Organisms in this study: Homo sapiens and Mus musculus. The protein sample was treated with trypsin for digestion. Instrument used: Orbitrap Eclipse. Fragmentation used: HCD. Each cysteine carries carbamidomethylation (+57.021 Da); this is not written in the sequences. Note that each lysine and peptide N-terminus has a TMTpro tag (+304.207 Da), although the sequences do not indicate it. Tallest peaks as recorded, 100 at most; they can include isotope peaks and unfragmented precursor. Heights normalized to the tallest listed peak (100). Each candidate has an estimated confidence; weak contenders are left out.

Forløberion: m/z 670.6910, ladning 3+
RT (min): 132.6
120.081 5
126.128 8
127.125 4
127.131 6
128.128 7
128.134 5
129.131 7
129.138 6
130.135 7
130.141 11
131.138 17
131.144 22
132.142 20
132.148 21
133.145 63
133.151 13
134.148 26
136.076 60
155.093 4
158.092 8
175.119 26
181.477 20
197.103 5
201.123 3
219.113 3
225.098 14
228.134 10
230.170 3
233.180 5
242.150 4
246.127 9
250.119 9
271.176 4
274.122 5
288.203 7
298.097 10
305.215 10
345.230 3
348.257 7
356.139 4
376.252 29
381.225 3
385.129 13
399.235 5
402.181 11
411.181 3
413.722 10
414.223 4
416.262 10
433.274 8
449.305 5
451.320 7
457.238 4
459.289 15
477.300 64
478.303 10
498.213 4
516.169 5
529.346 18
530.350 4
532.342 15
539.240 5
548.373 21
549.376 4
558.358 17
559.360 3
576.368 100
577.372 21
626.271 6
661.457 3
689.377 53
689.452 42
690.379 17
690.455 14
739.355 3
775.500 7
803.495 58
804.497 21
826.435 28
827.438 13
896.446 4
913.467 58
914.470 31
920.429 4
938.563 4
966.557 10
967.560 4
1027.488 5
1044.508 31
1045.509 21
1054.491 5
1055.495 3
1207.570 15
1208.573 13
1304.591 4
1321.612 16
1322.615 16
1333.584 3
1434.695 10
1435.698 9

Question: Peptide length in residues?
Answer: Residues: 14.

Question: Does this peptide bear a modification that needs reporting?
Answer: Negative.

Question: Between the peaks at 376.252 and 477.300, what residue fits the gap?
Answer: The spacing of 101.048 matches threonine (T), whose residue mass is 101.048.

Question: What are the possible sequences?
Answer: ATVLNYMSHCIQIR - 99%

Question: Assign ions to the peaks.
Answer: 175.12 -> y1, 288.20 -> y2, 416.26 -> y3, 529.35 -> y4, 689.38 -> y5, 826.44 -> y6, 413.72 -> y6++, 913.47 -> y7, 457.24 -> y7++, 1044.51 -> y8, 1207.57 -> y9, 1321.61 -> y10, 1434.70 -> y11, 376.25 -> b1, 477.30 -> b2, 576.37 -> b3, 689.45 -> b4, 803.50 -> b5, 966.56 -> b6, 158.09 -> y1-NH3, 271.18 -> y2-NH3, 399.24 -> y3-NH3, 896.45 -> y7-NH3, 1027.49 -> y8-NH3, 1304.59 -> y10-NH3, 459.29 -> b2-H2O, 558.36 -> b3-H2O, 348.26 -> a1, 449.31 -> a2, 548.37 -> a3, 661.46 -> a4, 775.50 -> a5, 938.56 -> a6, 197.10 -> internal-SH-CO, 201.12 -> internal-TV, 225.10 -> internal-SH, 228.13 -> internal-LN, 242.15 -> internal-IQ, 246.13 -> internal-CI-CO, 274.12 -> internal-CI, 298.10 -> internal-HC, 356.14 -> internal-MSH, 385.13 -> internal-SHC, 402.18 -> internal-CIQ, 411.18 -> internal-HCI, 498.21 -> internal-SHCI, 516.17 -> internal-MSHC, 539.24 -> internal-HCIQ, 136.08 -> immonium Y, 305.22 -> intact tag, 126.13 -> reporter, 127.13 -> reporter, 127.13 -> reporter, 128.13 -> reporter, 128.13 -> reporter, 129.13 -> reporter, 129.14 -> reporter, 130.14 -> reporter, 130.14 -> reporter, 131.14 -> reporter, 131.14 -> reporter, 132.14 -> reporter, 132.15 -> reporter, 133.15 -> reporter, 133.15 -> reporter, 134.15 -> reporter, 414.22 -> y6++ isotope, 478.30 -> b2 isotope, 530.35 -> y4 isotope, 549.38 -> a3 isotope, 559.36 -> b3-H2O isotope, 577.37 -> b3 isotope, 690.38 -> y5 isotope, 690.46 -> b4 isotope, 804.50 -> b5 isotope, 827.44 -> y6 isotope, 914.47 -> y7 isotope, 967.56 -> b6 isotope, 1045.51 -> y8 isotope, 1208.57 -> y9 isotope, 1322.62 -> y10 isotope, 1435.70 -> y11 isotope

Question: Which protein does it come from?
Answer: Pregnancy zone protein (Pzp, Q61838, Mus musculus), residues 824 to 837.